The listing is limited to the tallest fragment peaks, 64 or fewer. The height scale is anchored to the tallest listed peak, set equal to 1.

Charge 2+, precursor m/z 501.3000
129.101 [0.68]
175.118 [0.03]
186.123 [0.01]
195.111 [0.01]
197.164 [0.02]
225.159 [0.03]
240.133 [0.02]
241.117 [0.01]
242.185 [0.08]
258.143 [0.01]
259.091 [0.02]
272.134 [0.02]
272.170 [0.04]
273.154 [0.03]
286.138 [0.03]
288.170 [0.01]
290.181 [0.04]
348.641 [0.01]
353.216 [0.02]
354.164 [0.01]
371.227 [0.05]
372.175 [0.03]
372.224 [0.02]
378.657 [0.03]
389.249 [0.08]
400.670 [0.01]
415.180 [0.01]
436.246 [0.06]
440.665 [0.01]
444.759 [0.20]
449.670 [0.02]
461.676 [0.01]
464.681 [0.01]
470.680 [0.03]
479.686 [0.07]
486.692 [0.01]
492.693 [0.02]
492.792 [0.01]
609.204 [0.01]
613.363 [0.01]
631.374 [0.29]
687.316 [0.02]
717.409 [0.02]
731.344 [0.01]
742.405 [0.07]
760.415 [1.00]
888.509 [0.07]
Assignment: LKEEIVSR(me2)
Estimated confidence: 0.85
Competing matches: something else (prob. 0.15)
PTMs: dimethylation on R8; Chemical formula: C44H80N12O14; Calculated monoisotopic mass: 1000.5917 Da; Mass error: -6.2 ppm; Matched intensity: 66%; Backbone bonds with an ion: 5 of 7; Protein's organism: Flavobacterium johnsoniae
Labelled peaks: 290.18: y2, 389.25: y3, 631.37: y5, 760.42: y6, 888.51: y7, 444.76: y7++, 242.19: b2, 371.23: b3, 186.12: y1-NH3, 272.17: y2-H2O, 273.15: y2-NH3, 372.22: y3-NH3, 742.41: y6-H2O, 436.25: y7-NH3++, 225.16: b2-NH3, 353.22: b3-H2O, 492.79: p-NH3++, 240.13: KE-H2O internal, 258.14: KE internal, 259.09: EE internal, 354.16: EEI-H2O internal, 372.18: EEI internal

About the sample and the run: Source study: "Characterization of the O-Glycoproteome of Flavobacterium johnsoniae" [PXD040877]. Organism of origin: Flavobacterium johnsoniae UW101. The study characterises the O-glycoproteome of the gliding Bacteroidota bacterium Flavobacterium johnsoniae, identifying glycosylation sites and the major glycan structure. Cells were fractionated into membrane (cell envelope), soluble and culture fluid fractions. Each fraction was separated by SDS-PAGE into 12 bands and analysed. Sample details: strain: UW101; material: soluble fraction; extract: SDS-PAGE gel bands, trypsin digest. The protease used was trypsin. Note that the instrument was Orbitrap Fusion Lumos.